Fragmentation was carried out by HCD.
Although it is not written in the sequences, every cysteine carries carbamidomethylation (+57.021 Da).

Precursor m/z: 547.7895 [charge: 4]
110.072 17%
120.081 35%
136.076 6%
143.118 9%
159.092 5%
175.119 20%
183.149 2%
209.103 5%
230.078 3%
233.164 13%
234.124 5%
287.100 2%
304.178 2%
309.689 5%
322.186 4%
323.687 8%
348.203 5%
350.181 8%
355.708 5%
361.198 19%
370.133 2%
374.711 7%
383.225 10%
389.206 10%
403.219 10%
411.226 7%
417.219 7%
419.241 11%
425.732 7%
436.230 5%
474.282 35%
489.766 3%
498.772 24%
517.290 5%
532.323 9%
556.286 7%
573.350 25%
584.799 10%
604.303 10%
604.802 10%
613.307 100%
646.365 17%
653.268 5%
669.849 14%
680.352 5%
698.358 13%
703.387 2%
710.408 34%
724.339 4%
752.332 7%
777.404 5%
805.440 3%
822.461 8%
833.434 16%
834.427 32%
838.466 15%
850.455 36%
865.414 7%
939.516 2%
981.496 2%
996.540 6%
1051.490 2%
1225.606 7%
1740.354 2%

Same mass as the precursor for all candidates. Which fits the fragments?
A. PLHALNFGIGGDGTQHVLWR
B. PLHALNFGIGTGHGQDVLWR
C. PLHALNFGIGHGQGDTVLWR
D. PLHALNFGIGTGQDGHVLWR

A = PLHALNFGIGGDGTQHVLWR. For the b and y ions, the match counts are 23 for A, 16 for B, 16 for C and 18 for D.

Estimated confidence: 99%
Interpreted peaks: 613.31 [y11++], 850.46 [b8], 120.08 [imm. F], 474.28 [y3], 710.41 [y5], 573.35 [y4], 498.77 [y8++], 175.12 [y1], 361.20 [y2], 110.07 [imm. H], 646.37 [b6], 833.43 [b8-NH3], 838.47 [y6], 669.85 [y12++], 698.36 [y13++], 419.24 [b4], 604.80 [y11-H2O++ isotope], 604.30 [y11-H2O++], 584.80 [y10++], 532.32 [b5], 323.69 [b6++], 822.46 [a8], 556.29 [y9++], 1225.61 [y11], 417.22 [b8-NH3++], 425.73 [b8++], 411.23 [y6-NH3++], 996.54 [y8], 355.71 [y5++], 436.23 [HALN internal], 348.20 [b3], 209.10 [HA internal], 159.09 [imm. W], 322.19 [LHA internal], 230.08 [GGD internal], 489.77 [y8-H2O++], 939.52 [y7], 287.10 [GGDG internal], 183.15 [a2]